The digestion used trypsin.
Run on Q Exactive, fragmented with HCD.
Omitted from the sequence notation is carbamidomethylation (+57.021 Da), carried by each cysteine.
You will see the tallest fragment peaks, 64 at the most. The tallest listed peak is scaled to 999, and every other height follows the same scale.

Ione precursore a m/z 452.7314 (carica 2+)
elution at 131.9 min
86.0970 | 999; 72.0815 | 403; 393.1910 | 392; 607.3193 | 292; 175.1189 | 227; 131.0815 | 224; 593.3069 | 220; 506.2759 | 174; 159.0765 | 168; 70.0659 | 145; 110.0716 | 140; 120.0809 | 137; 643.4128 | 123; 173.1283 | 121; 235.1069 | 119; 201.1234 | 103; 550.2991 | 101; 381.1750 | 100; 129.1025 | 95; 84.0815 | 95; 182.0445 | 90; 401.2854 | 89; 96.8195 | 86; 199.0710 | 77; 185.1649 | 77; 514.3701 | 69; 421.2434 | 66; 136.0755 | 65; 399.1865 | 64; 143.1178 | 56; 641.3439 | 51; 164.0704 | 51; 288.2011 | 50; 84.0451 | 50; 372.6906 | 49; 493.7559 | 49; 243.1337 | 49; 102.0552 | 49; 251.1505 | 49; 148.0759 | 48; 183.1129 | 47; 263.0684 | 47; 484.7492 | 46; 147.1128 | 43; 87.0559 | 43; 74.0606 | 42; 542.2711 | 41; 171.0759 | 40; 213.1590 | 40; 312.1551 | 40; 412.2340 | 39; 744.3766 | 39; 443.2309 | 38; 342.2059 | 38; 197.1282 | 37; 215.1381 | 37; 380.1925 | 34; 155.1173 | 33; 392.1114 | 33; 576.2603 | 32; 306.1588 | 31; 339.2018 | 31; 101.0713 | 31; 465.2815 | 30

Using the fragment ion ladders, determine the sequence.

The uncharged mass of the precursor at m/z 452.7314 (2+) is 903.448 Da.

y ladder as read from the C-terminus, with water plus a proton (19.018) as the base:
y1 175.1189: +156.1011 = R
y2 306.1588: +131.0399 = M
y3 393.1910: +87.0322 = S
y4 506.2759: +113.0849 = L/I
y5 593.3069: +87.0310 = S
Gap between the last y ion and the whole peptide (MH+): 311.15 = an unresolved gap

The b series goes from the N-terminus, and its starting value is a proton (1.007):
b? 199.0710: +198.0637 = an unresolved gap
b? 312.1551: +113.0841 = L/I
b? 399.1865: +87.0314 = S

Together the steps give <gap 198.0637>LSLSMR, with each open stretch written as its mass. I and L are not distinguished.

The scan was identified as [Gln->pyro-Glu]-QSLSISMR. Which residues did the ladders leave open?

- [Gln->pyro-Glu]-QS: calculated 198.064, observed 198.0637
The peptide's calculated mass is 903.448 Da.

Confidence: 99%
Annotation: 84.0451 (a1+), 86.0970 (imm(L/I)), 101.0713 (imm(Q)), 171.0759 (a2+), 175.1189 (y1+), 182.0445 (b2-NH3+), 199.0710 (b2+), 306.1588 (y2+), 312.1551 (b3+), 381.1750 (b4-H2O+), 393.1910 (y3+), 399.1865 (b4+), 506.2759 (y4+), 593.3069 (y5+)